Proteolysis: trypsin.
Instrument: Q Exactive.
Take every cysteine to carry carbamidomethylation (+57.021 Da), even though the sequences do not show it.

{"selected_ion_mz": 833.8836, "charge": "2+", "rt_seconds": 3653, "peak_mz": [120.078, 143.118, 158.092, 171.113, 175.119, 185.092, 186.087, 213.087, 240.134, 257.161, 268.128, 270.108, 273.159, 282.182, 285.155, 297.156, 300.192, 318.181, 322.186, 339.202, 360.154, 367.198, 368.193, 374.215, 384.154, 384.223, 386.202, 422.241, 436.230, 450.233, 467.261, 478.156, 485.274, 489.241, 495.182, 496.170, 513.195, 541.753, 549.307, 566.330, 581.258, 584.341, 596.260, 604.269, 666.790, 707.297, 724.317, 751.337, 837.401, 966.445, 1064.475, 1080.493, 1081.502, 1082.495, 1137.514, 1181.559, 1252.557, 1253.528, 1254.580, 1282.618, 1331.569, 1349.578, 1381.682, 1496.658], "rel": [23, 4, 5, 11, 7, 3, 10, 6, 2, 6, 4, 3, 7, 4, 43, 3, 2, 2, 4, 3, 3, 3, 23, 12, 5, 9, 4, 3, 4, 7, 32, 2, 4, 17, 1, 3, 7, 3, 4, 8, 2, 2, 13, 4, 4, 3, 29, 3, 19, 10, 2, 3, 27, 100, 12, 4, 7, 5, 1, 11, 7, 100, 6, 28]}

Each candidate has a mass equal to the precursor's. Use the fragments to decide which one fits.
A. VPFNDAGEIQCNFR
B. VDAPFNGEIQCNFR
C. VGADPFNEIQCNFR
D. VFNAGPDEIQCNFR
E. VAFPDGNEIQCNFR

Candidate E: VAFPDGNEIQCNFR.

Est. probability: 99%
Peaks accounted for: y1+ 175.119, y2+ 322.186, y3+ 436.230, y4+ 596.260, y5+ 724.317, y6+ 837.401, y7+ 966.445, y8+ 1080.493, y9+ 1137.514, y10+ 1252.557, y11+ 1349.578, y12+ 1496.658, b2+ 171.113, b3+ 318.181, y1-NH3+ 158.092, y5-NH3+ 707.297, y11-H2O+ 1331.569, y11-NH3++ 666.790, a2+ 143.118, int PD-CO 185.092, int PD 213.087, int PDG 270.108, int FPD 360.154, int PDGN 384.154, int PDGNE 513.195, F immonium 120.078
Another precursor seems to contribute: NAVVTVPAYFNDAQR, 2+, precursor 832.92. Ions: b2+ 186.087, b3+ 285.155, y3+ 374.215, b4+ 384.223, b5+ 485.274, y4+ 489.241, b6+ 584.341, y9+ 1081.502